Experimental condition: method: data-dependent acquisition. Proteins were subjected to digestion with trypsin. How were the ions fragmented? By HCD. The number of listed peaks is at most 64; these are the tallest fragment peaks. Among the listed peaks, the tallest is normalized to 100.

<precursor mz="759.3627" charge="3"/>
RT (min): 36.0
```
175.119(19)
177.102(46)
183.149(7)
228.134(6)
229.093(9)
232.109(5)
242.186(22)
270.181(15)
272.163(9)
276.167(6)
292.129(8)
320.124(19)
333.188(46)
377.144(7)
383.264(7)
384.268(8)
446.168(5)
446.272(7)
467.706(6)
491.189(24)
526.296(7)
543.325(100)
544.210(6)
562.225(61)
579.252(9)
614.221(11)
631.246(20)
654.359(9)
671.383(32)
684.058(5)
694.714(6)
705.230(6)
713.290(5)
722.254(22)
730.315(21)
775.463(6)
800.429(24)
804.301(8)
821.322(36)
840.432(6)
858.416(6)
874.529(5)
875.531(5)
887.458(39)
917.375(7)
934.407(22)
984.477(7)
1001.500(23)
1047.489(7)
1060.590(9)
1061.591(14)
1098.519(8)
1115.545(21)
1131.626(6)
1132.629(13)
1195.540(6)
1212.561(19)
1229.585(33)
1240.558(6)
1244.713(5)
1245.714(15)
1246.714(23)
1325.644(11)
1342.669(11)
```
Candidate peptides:
  [Carbamidomethyl]-FDGNAC[Carbamidomethyl]VILNNNSEQPIGTR - very weak
  [Carbamidomethyl]-FDGNAC[Carbamidomethyl]VLLNNNSEQPIGTR - very weak
  FD[Carbamidomethyl]GNAC[Carbamidomethyl]VILNNNSEQPIGTR - very weak
What each peak is (best match):
175.119	y1
177.102	a1
228.134	LN internal
229.093	NN internal
272.163	y5^2
276.167	y2
292.129	a2
320.124	b2
333.188	y3
377.144	b3
446.272	y4
491.189	b4
526.296	y5-NH3
543.325	y5
544.210	b5-H2O
562.225	b5
654.359	y6-NH3
671.383	y6
705.230	b6-NH3
722.254	b6
800.429	y7
804.301	b7-NH3
821.322	b7
887.458	y8
917.375	b8-NH3
934.407	b8
984.477	y9-NH3
1001.500	y9
1047.489	b9
1098.519	y10-NH3
1115.545	y10
1212.561	y11-NH3
1229.585	y11
1325.644	y12-NH3
1342.669	y12